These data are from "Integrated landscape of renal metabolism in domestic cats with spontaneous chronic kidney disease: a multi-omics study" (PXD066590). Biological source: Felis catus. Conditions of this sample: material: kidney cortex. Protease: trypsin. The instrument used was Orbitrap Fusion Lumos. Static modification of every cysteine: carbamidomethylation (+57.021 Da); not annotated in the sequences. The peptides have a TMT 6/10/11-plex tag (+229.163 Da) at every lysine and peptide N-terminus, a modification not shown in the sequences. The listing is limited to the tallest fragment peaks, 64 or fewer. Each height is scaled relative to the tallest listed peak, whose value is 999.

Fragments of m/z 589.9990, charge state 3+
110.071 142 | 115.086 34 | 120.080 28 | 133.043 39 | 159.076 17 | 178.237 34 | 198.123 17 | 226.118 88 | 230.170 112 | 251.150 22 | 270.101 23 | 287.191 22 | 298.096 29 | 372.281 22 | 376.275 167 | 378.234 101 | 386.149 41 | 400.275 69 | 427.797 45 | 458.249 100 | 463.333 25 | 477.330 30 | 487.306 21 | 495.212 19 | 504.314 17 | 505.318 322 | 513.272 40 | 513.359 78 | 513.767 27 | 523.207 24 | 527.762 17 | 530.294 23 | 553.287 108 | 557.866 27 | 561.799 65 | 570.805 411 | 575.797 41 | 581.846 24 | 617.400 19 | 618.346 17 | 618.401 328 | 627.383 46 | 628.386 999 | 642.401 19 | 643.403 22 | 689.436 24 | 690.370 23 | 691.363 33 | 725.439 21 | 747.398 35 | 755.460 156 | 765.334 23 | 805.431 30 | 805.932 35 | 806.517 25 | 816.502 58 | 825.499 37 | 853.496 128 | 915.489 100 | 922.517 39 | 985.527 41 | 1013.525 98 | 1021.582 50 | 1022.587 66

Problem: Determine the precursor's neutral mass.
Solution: The m/z less the proton mass (1.00728), all multiplied by 3, is 1766.975 Da.

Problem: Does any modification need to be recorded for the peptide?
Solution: Modifications to report: none.

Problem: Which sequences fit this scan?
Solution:
  GLLDPQCHLEK, 0.99

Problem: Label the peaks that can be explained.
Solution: H immonium 110.071; C(cam) immonium 133.043; internal PQ-CO 198.123; internal PQ 226.118; cleaved tag 230.170; internal HL 251.150; internal CH-CO 270.101; b1 287.191; internal CH 298.096; a2 372.281; y1 376.275; y4 2+ 378.234; internal PQC 386.149; b2 400.275; y5 2+ 458.249; y2-H2O 487.306; y2 505.318; y6-H2O 2+ 513.272; b3 513.359; y6-NH3 2+ 513.767; internal PQCH 523.207; y7-H2O 2+ 561.799; y7 2+ 570.805; b8 2+ 575.797; y3 618.401; b4 628.386; b5 725.439; y4 755.460; internal PQCHLE 765.334; a6 825.499; b6 853.496; y5 915.489; a7 985.527; b7 1013.525

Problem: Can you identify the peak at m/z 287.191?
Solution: m/z 287.191: b1, the first residue (G), charge 1+.